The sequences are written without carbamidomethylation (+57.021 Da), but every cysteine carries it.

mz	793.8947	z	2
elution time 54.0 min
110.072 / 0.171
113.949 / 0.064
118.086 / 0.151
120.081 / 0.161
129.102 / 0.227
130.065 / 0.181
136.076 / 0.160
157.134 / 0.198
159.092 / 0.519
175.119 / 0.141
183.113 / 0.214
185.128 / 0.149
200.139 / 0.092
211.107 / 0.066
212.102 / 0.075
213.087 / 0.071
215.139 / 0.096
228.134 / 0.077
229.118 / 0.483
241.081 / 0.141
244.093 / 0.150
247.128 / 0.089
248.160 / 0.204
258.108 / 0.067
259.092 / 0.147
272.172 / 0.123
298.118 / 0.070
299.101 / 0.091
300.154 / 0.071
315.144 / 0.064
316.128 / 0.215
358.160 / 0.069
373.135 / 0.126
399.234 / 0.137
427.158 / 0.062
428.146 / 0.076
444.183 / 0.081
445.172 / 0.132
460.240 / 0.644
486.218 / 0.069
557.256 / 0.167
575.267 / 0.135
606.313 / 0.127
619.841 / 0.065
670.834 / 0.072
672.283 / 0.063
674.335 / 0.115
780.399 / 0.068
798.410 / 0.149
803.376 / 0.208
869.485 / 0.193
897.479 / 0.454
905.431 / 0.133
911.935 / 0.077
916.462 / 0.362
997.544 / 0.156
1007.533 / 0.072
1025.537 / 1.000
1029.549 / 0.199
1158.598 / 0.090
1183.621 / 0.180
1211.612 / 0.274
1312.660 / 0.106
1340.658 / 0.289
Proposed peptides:
1) EIRPNSTVQWEEV: 0.99
PTMs: none | Formula: C69H107N19O24 | Calculated monoisotopic mass: 1585.7736 Da | Error: +0.8 ppm | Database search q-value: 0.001 | Protein's organism: Homo sapiens | Peptide ends: one end was not made by the enzyme | Residues the ladder does not order: E1-R3, P4-T7
Interpreted peaks: y1 (118.086) | y2 (247.128) | b3 (399.234) | b7 (798.410) | b8 (897.479) | b9 (1025.537) | b10 (1211.612) | b10²⁺ (606.313) | b11 (1340.658) | b11²⁺ (670.834) | y2-H2O (229.118) | y3-H2O (358.160) | b7-H2O (780.399) | b9-H2O (1007.533) | a2 (215.139) | a8 (869.485) | a9 (997.544) | a10 (1183.621) | a11 (1312.660) | int(WEE-H2O) (427.158) | int(WEE) (445.172) | W immonium (159.092)

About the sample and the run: The sample was prepared from Homo sapiens. Conditions of this sample: material: healthy skin; clinical group: healthy volunteer. The digestion used trypsin. Instrument and fragmentation method: Q Exactive, HCD.